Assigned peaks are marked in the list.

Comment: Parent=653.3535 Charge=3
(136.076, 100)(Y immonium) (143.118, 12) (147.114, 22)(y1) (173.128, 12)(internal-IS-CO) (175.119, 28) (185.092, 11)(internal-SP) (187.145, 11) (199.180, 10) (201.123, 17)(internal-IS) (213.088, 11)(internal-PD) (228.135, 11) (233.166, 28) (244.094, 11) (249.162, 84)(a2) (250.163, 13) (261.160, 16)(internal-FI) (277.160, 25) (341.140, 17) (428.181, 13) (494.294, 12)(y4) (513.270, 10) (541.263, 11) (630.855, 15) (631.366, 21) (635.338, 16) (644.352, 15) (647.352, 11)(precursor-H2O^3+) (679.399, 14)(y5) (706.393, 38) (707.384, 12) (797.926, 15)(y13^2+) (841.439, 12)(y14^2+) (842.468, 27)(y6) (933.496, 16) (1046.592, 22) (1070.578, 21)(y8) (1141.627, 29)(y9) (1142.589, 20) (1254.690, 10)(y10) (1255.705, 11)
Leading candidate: YISPDQLADLYK[+57.0215]SFIK
Estimated probability: 0.75
Observed mass: 1957.039 Da

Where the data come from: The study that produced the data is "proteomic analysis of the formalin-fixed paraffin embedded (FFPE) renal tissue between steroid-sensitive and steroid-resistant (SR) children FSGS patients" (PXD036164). The sample was taken from Homo sapiens. Recorded for this sample: material: kidney biopsy, formalin-fixed paraffin-embedded; clinical group: focal segmental glomerulosclerosis (children). The peptides result from digestion with trypsin. Instrument: Q Exactive HF, HCD.